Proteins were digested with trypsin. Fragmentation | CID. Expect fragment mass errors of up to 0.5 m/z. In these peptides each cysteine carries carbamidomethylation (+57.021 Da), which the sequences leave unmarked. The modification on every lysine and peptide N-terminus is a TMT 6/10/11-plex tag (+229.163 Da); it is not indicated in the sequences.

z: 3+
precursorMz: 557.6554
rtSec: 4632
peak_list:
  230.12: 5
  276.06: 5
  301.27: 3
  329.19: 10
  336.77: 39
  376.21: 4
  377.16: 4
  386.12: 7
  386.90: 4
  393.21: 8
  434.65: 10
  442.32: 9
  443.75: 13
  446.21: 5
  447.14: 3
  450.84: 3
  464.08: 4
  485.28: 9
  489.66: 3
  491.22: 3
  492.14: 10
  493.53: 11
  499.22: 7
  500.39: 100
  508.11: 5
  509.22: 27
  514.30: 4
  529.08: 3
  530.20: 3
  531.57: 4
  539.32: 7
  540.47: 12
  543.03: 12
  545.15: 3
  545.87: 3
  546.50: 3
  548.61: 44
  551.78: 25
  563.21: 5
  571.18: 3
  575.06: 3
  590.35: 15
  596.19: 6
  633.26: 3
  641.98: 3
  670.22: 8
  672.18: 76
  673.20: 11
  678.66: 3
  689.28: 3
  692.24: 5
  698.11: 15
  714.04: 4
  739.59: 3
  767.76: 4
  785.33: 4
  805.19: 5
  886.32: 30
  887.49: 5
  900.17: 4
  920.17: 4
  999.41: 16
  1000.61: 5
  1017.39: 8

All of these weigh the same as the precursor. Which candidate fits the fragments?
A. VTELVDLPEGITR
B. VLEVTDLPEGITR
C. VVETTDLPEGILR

Best fit: B

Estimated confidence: 99%
Ion assignments: 276.06 is y2+; 329.19 is b1+; 336.77 is y6++; 393.21 is y7++; 434.65 is b6-H2O++; 443.75 is b6++; 446.21 is y4+; 492.14 is y9-H2O++; 500.39 is b7++; 548.61 is b8++; 551.78 is precursor-H2O+++; 571.18 is b3+; 670.22 is b4+; 672.18 is y6+; 673.20 is y6+ 13C; 698.11 is b11++; 785.33 is y7+; 886.32 is b6+; 887.49 is b6+ 13C; 999.41 is b7+; 1000.61 is b7+ 13C